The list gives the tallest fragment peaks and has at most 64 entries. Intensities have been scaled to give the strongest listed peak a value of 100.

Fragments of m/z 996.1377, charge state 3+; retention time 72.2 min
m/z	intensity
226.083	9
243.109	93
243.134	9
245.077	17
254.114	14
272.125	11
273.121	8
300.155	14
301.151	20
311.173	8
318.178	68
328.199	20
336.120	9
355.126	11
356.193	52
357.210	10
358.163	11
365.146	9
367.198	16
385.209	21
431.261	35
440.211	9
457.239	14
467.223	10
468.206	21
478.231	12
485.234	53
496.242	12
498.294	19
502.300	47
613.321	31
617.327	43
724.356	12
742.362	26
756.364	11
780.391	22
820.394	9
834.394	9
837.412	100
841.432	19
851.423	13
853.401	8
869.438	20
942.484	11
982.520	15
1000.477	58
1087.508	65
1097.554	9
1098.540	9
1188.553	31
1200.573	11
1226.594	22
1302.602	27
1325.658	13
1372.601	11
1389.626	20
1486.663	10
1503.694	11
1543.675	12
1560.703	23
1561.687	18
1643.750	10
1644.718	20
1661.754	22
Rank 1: NAGLEPSSIIDEVTGNSNTSYGYDALNGK
Estimated confidence: secure, 99%
Modified residues: none; Formula: C126H196N34O50; Monoisotopic mass: 2985.3840 Da; Error: +2.4 ppm; Share of listed intensity explained: 84%; Backbone bonds with an ion: 21 of 28; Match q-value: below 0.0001; Precursor neutral mass: 2985.391 Da; Order taken from the database: N1-G3, P6-S8, G15-N16, N27-K29
Ion assignments: b_3-NH3 = 226.083, b_3 = 243.109, int LE = 243.134, int DE = 245.077, int PSS-H2O = 254.114, int PSS = 272.125, int TGN = 273.121, int GLE = 300.155, y_3-NH3 = 301.151, y_3 = 318.178, a_4 = 328.199, int GYD = 336.120, b_4 = 356.193, int IDE = 358.163, int PSSI = 385.209, y_4 = 431.261, a_5 = 457.239, b_5-H2O = 467.223, b_5-NH3 = 468.206, b_5 = 485.234, int PSSII = 498.294, y_5 = 502.300, int PSSIID = 613.321, y_6 = 617.327, b_8 = 756.364, y_7 = 780.391, y_8-NH3 = 820.394, y_8 = 837.412, b_9-H2O = 851.423, b_9 = 869.438, b_10 = 982.520, y_9 = 1000.477, y_10 = 1087.508, b_11 = 1097.554, y_11 = 1188.553, b_12 = 1226.594, y_12 = 1302.602, b_13 = 1325.658, y_13-NH3 = 1372.601, y_13 = 1389.626, y_14-NH3 = 1486.663, y_15-NH3 = 1543.675, y_15 = 1560.703, y_16-H2O = 1643.750, y_16-NH3 = 1644.718, y_16 = 1661.754

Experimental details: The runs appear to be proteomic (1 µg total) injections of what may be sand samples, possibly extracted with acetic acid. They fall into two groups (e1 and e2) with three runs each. Proteins were digested with trypsin. The data were collected using HCD fragmentation.